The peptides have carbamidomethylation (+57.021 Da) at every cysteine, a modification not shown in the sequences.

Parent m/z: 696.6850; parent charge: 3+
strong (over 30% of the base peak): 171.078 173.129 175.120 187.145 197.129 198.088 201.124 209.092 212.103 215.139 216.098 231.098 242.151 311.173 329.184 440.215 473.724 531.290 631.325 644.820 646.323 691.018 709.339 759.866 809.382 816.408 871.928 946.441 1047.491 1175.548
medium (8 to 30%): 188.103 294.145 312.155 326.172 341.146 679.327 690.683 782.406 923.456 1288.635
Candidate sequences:
1. QSLQLTEIQTHYDEVQR - 99%
Elemental formula: C89H142N26O32
Mass error: +2.3 ppm
Explained intensity: 85%
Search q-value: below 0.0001
Fragment ions:
m/z 1047.491: y8+
m/z 809.382: y6+
m/z 946.441: y7+
m/z 173.129: internal-SL-CO
m/z 175.120: y1+
m/z 759.866: y12++
m/z 242.151: internal-LQ
m/z 1175.548: y9+
m/z 646.323: y5+
m/z 531.290: y4+
m/z 329.184: b3+
m/z 691.018: precursor-H2O+++ 13C
m/z 231.098: internal-TE
m/z 644.820: y10++
m/z 816.408: y13++
m/z 198.088: b2-H2O+
m/z 709.339: y11++
m/z 473.724: y7++
m/z 216.098: b2+
m/z 871.928: y14-NH3++
m/z 197.129: internal-LT-H2O
m/z 187.145: internal-LT-CO
m/z 440.215: b4-NH3+
m/z 311.173: b3-H2O+
m/z 215.139: internal-LT
m/z 201.124: internal-SL
m/z 312.155: b3-NH3+
m/z 1288.635: y10+
m/z 188.103: a2+
m/z 690.683: precursor-H2O+++
m/z 782.406: b7-H2O+

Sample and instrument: Sample: Bombyx mori. Recorded for this sample: material: whole animal; time: pupa, day 3 post-pupation; stage: pupa. Proteolytic enzyme: trypsin. Which instrument and fragmentation? Orbitrap Exploris 480 and HCD.